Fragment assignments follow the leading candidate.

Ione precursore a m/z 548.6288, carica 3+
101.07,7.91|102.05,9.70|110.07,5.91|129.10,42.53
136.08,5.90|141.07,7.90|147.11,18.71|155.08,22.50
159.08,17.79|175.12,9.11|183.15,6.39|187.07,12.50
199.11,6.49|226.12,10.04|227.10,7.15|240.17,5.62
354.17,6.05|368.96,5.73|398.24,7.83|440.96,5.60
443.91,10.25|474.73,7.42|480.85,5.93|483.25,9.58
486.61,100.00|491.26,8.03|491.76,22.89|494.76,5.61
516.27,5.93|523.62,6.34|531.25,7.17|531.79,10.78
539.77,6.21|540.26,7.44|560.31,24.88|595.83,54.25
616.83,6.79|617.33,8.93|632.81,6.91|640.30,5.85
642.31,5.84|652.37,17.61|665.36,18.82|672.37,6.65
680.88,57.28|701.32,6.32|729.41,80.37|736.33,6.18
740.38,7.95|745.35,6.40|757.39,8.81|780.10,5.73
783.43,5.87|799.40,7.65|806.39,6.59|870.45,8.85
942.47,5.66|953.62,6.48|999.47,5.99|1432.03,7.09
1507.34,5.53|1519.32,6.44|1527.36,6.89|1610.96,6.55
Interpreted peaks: 102.05 is imm(E); 110.07 is imm(H); 129.10 is y1-18; 147.11 is y1; 159.08 is a2; 187.07 is b2; 486.61 is y15^3; 560.31 is y11^2; 595.83 is y12^2; 652.37 is y13^2; 672.37 is y14-17^2; 680.88 is y14^2; 729.41 is y15^2; 740.38 is b16-18^2
Top hit: GEPGIAGHRGPTGRPGK [high]
Modified residues: none
Molecular formula: C69H114N26O21
Bond coverage: 6 of 16
Order not shown by the fragments: G1-E2, G7-G16

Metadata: The sample: run type: standard. The fragmentation method was HCD. No biological sample was used; the peptides were synthesised.